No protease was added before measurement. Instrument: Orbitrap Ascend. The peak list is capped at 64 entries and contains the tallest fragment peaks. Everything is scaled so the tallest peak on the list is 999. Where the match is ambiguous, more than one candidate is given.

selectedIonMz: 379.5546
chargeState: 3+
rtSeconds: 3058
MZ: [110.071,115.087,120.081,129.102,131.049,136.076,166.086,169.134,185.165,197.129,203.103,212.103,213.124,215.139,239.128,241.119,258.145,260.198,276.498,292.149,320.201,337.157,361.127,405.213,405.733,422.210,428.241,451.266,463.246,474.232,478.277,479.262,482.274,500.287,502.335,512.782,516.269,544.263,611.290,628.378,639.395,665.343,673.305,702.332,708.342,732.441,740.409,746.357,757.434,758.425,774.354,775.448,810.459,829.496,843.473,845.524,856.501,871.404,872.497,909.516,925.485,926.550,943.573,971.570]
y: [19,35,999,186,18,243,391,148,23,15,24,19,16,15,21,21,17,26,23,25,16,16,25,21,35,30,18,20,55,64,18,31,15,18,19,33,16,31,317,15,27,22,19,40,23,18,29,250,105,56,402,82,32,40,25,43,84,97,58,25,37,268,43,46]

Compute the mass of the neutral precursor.
Neutral mass: 1135.642 Da; formula: (m/z − 1.00728) × 3.

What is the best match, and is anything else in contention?
- KENKKFPVF - 0.99

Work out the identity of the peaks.
120.081: F immonium, 166.086: y1+, 241.119: b2-NH3+, 258.145: b2+, 428.241: b7-NH3++, 482.274: b4-H2O+, 500.287: b4+, 628.378: b5+, 757.434: b6-H2O+, 758.425: b6-NH3+, 775.448: b6+, 872.497: b7+, 943.573: a8+, 971.570: b8+
Probable second peptide in the scan: TESRHYPVF [z=3] - 474.232: b4+, 611.290: b5+, 774.354: b6+, 871.404: b7+